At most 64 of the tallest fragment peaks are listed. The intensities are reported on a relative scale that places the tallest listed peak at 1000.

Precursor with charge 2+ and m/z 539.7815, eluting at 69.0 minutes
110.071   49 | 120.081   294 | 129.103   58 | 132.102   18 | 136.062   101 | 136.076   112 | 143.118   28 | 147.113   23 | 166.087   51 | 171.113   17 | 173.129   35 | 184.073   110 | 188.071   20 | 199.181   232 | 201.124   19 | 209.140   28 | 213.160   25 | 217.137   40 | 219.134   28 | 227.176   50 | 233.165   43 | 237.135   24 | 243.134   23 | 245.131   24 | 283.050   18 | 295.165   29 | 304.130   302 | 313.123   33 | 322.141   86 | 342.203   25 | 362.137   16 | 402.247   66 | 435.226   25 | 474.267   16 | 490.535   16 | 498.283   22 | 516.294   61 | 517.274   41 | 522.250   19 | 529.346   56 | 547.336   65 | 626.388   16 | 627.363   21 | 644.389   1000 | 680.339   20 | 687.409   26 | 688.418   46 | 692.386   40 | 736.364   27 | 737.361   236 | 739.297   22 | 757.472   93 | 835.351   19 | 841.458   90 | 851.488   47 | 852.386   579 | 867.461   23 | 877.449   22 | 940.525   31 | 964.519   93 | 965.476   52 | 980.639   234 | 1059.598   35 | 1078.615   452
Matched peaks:
| m/z | ion |
|---|---|
| 132.10 | y1 +L |
| 402.25 | y3 +NR |
| 517.27 | y4 +D |
| 680.34 | y5 +Y |
| 737.36 | y6 +G |
| 852.39 | y7 +D |
| 965.48 | y8 +L |
| 227.18 | b2 +LL |
| 342.20 | b3 +D |
| 199.18 | a2 |
| 136.08 | immonium Y |
Sequence: LLDGYDNRL 99%
Modifications: none; Formula: C47H75N13O16; Calculated monoisotopic mass: 1077.5455 Da; Precursor error: +2.8 ppm; Intensity explained: 26%; Cleavages seen: 7 of 8; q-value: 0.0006

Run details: Sampled organism(s): Homo sapiens. The sample: material: primary tumor tissue (colon); clinical group: gastrointestinal stromal tumor; extract: HLA class I peptides (W6/32 immunoprecipitation). No protease was added before measurement. Run on Orbitrap Ascend.